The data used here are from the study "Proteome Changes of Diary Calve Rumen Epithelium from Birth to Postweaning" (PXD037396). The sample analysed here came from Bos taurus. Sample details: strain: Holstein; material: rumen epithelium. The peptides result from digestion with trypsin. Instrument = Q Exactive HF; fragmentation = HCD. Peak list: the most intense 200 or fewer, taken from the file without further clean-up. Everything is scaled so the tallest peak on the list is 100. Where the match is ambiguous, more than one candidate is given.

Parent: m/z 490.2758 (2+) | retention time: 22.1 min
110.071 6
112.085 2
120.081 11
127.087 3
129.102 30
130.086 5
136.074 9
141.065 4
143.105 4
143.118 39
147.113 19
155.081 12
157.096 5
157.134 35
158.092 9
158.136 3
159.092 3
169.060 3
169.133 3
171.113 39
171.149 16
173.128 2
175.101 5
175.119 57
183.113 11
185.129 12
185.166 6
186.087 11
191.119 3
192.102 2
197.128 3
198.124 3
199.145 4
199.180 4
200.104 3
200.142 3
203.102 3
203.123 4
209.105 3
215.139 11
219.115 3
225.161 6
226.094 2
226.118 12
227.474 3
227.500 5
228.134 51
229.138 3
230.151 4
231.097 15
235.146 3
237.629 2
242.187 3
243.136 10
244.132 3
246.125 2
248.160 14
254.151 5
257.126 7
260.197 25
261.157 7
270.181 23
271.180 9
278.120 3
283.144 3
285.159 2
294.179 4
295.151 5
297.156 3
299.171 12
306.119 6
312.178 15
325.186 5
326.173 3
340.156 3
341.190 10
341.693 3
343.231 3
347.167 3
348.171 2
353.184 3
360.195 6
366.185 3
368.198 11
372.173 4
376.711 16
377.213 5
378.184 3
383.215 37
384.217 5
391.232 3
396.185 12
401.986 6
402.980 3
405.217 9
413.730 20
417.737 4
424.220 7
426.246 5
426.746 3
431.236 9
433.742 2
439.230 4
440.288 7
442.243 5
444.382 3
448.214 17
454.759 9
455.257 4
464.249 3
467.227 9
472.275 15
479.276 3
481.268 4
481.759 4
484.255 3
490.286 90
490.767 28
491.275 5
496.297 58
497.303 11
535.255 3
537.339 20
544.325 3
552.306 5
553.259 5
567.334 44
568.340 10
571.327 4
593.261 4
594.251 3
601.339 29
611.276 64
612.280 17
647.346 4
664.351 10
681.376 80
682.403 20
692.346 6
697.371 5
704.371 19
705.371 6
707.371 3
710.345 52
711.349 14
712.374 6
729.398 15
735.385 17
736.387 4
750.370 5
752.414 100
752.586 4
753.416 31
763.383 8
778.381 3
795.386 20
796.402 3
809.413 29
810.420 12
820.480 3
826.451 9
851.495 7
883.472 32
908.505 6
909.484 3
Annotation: 175.119: y1 +R | 312.178: y2 +H | 383.215: y3 +A | 496.297: y4 +L | 567.334: y5 +A | 681.376: y6 +N | 341.190: y6^2+ | 752.414: y7 +A | 376.711: y7^2+ | 426.246: y8^2+ +V | 908.505: y9 +G | 454.759: y9^2+ | 228.134: b3 +AGV | 299.171: b4 +A | 484.255: b6 +NA | 158.092: y1-NH3 | 295.151: y2-NH3 | 366.185: y3-NH3 | 479.276: y4-NH3 | 664.351: y6-NH3 | 735.385: y7-NH3 | 368.198: y7-NH3^2+ | 396.185: b5-NH3 | 467.227: b6-NH3 | 200.142: a3 | 481.268: precursor-H2O^2+ | 481.759: precursor-NH3^2+ | 257.126: internal ANA | 110.071: H immonium | 229.138: b3 isotope | 341.693: y6^2+ isotope | 377.213: y7^2+ isotope | 384.217: y3 isotope | 426.746: y8^2+ isotope | 455.257: y9^2+ isotope | 497.303: y4 isotope | 568.340: y5 isotope | 736.387: y7-NH3 isotope | 753.416: y7 isotope
Matches:
- AGVANALAHR, probability 0.99
Modifications: none; Formula: C41H70N16O12; Calculated monoisotopic mass: 978.5359 Da; Bond coverage: 9 of 9; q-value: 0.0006; Measured neutral mass: 978.537 Da; Termini: one end was not made by the enzyme; Residues the ladder does not order: none